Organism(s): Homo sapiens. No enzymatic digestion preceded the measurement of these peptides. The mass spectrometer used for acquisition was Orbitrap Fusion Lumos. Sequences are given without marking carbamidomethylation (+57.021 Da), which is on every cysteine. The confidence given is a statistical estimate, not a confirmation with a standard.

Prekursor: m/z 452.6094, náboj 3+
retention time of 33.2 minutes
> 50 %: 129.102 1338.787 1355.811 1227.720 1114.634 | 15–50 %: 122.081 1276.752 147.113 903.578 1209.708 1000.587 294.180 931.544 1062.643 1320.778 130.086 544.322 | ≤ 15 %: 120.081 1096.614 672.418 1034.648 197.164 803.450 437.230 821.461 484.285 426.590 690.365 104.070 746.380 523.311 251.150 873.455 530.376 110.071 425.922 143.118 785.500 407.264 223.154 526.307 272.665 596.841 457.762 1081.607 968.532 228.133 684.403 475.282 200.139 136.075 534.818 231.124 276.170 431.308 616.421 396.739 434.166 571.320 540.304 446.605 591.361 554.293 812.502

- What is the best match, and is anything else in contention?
  KINSQLKHIFK
Estimated probability: 99%

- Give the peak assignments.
  110.071: immonium H, 120.081: immonium F, 129.102: y1-H2O, 130.086: y1-NH3, 147.113: y1, 200.139: internal IN-CO, 223.154: internal HI-CO, 228.133: internal IN, 251.150: internal HI, 272.665: y4^2, 276.170: y2-H2O, 294.180: y2, 407.264: y3, 446.605: prec-H2O^3, 475.282: b8^2, 523.311: b9-NH3^2, 544.322: y4, 554.293: b5-NH3, 571.320: b5, 596.841: b10-NH3^2, 672.418: y5, 684.403: b6, 785.500: y6, 812.502: b7, 931.544: b8-H2O, 1000.587: y8, 1034.648: a9, 1062.643: b9, 1096.614: y9-H2O, 1114.634: y9, 1209.708: b10, 1227.720: y10, 1355.811: prec

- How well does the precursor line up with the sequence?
  Calculated m/z: 452.6101; error: -1.6 ppm.

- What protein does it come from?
  Kinesin-like protein KIF11 (KIF11, P52732), residues 649 to 659.